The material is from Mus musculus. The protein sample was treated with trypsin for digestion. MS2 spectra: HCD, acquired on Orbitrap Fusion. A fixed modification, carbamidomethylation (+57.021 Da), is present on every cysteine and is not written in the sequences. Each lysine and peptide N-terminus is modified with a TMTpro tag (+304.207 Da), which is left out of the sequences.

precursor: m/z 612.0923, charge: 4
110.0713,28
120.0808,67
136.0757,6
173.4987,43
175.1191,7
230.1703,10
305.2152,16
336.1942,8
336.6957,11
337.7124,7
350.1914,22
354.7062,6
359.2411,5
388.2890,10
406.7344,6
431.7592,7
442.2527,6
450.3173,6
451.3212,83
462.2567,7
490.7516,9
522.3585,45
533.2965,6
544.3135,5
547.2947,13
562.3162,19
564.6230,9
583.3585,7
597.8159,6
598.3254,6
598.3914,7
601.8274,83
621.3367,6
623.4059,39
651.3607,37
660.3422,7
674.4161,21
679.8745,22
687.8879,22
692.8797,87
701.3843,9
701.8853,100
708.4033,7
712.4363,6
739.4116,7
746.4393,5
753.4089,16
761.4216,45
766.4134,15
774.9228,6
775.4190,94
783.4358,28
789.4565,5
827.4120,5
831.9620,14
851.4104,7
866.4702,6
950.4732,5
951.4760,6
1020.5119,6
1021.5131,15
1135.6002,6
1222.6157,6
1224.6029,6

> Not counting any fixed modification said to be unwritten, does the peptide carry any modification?
None to report.

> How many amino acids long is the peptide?
It has 17 residues.

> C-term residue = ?
Lysine, i.e. K.

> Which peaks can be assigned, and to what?
imm(F) (120.0808), tag ion (305.2152), b5++ (431.7592), y1+ (451.3212), y2+ (522.3585), b8++ (544.3135), b9++ (601.8274), y3+ (623.4059), b10++ (651.3607), y9++ (679.8745), b11-H2O++ (692.8797), b11++ (701.8853), y4-NH3+ (766.4134), b12++ (775.4190), y4+ (783.4358), b13++ (831.9620)

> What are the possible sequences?
SQSVRPGADVTFICTAK
Certainty: 99%
Likely also present: GEAHLAVNDFDLAR [z=3] - y1+ (175.1191), y3+ (359.2411), b3+ (562.3162), y5+ (621.3367), y9+ (1020.5119)